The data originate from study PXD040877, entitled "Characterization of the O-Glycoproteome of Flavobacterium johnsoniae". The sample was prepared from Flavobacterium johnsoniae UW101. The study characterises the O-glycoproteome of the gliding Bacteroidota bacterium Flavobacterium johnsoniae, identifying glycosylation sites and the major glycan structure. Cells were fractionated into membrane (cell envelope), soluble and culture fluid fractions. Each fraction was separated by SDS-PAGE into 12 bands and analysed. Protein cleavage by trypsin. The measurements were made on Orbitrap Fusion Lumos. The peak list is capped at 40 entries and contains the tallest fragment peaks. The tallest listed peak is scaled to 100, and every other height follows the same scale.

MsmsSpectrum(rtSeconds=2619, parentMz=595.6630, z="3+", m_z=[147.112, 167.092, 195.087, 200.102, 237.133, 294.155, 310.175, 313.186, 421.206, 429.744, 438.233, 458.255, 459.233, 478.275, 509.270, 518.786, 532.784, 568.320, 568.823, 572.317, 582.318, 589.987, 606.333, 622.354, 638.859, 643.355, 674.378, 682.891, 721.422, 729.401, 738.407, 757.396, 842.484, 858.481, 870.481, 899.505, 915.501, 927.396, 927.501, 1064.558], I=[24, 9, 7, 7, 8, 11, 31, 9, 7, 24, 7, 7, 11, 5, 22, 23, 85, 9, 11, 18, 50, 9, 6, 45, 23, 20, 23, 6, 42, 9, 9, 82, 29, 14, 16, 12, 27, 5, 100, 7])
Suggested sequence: (+26)-RFELANIGHVIAQYK
How sure: 60%
Observed mass: 1783.967 Da
Fragment ions: 927.501 [b8], 532.784 [b9++], 757.396 [b6], 582.318 [b10++], 622.354 [y5], 721.422 [y6], 310.175 [y2], 842.484 [a7], 915.501 [y8], 147.112 [y1], 429.744 [y7++], 674.378 [b12++], 638.859 [b11++], 509.270 [y4], 643.355 [b5], 572.317 [b4], 870.481 [b7], 858.481 [y7], 899.505 [a8], 459.233 [b3], 294.155 [int GHV], 167.092 [int GH-CO], 589.987 [parent-NH3+++], 313.186 [int IAQ], 729.401 [b13-H2O++], 738.407 [b13++], 237.133 [int HV], 438.233 [y3], 200.102 [int AQ], 421.206 [y3-NH3], 1064.558 [b9], 195.087 [int GH], 458.255 [y8++]